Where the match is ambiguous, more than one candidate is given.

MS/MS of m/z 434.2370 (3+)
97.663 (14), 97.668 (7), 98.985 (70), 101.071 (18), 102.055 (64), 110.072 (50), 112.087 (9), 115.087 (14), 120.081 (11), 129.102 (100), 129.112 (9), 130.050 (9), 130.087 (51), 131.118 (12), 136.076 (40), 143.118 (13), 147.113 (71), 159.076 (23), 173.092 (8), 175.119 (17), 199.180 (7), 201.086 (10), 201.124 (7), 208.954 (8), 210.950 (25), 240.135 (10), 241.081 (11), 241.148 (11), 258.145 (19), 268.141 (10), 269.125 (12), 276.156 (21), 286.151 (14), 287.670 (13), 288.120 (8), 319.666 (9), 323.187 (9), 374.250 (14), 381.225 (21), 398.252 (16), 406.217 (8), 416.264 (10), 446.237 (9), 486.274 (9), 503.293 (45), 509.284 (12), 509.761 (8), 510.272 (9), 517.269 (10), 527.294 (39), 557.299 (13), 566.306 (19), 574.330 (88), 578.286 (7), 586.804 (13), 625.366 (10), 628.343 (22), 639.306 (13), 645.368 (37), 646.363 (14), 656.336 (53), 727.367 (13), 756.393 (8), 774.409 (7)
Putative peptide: Q(+0.98)RLQEAAERAK
Confidence in the match: 95%
Mods: deamidation on Q1; Molecular formula: C53H93N19O19; Calculated monoisotopic mass: 1299.6895 Da; Explained intensity: 61%; Observed mass: 1299.689 Da
Peak identities:
y_1: 147.113
y_3: 374.250
y_4: 503.293
y_5: 574.330
y_5²⁺: 287.670
y_6: 645.368
y_6²⁺: 323.187
y_7: 774.409
b_2: 286.151
b_4: 527.294
b_5: 656.336
b_6: 727.367
y_1-H2O: 129.102
y_1-NH3: 130.087
y_2-NH3: 201.124
y_5-NH3: 557.299
y_6-NH3: 628.343
y_7-H2O: 756.393
b_2-H2O: 268.141
b_2-NH3: 269.125
b_3-H2O: 381.225
b_4-H2O: 509.284
b_4-NH3: 510.272
b_5-NH3: 639.306
b_5-H2O²⁺: 319.666
a_1: 102.055
EA-CO internal: 173.092
EA internal: 201.086
RLQ internal: 398.252
immonium Q: 101.071
immonium R-NH3: 112.087

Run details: Sample conditions: organism: Homo sapiens; material: dental calculus (archaeological). Digest: trypsin. Instrument used: Q Exactive Plus. Fragmentation used: HCD.